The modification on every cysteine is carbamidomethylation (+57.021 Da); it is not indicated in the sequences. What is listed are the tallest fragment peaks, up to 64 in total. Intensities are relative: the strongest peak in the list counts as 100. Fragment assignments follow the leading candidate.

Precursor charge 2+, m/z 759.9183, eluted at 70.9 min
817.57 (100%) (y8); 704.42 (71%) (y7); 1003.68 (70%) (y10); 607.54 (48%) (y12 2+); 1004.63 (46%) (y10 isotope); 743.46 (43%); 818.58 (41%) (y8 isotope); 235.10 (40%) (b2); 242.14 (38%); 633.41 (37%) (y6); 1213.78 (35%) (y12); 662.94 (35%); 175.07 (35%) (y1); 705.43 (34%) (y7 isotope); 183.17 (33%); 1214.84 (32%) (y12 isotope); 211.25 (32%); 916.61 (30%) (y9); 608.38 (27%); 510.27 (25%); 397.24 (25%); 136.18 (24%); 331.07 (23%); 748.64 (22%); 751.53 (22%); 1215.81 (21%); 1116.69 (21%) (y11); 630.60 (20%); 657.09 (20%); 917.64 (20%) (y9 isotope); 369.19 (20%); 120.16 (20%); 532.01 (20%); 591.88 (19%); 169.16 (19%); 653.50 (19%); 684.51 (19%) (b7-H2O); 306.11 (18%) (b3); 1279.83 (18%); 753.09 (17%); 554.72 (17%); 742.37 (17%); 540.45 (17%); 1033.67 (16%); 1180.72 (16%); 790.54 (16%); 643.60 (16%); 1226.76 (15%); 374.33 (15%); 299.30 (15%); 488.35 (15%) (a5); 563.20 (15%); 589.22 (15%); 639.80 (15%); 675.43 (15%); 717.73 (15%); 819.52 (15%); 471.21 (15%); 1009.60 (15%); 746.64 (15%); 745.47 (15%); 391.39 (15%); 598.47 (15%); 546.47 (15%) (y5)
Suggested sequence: YAAPLSVIASNGSLR (prob. 99%)
Share of listed intensity explained: 45%
Cleavages seen: 10 of 14
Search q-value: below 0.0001
Source protein: ER lumen protein retaining receptor (TGME49_224800, A0A125YY69)
Precursor neutral mass: 1517.822 Da
Order taken from the database: Y1-A2, N11-L14

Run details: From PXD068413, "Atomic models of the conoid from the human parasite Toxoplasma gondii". The sample material stems from Toxoplasma gondii. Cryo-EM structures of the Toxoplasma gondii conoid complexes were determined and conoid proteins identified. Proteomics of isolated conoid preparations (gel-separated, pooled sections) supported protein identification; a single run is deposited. The peptides result from digestion with trypsin. Which instrument? Orbitrap Eclipse. The fragment scans are low resolution (about ±0.5 m/z).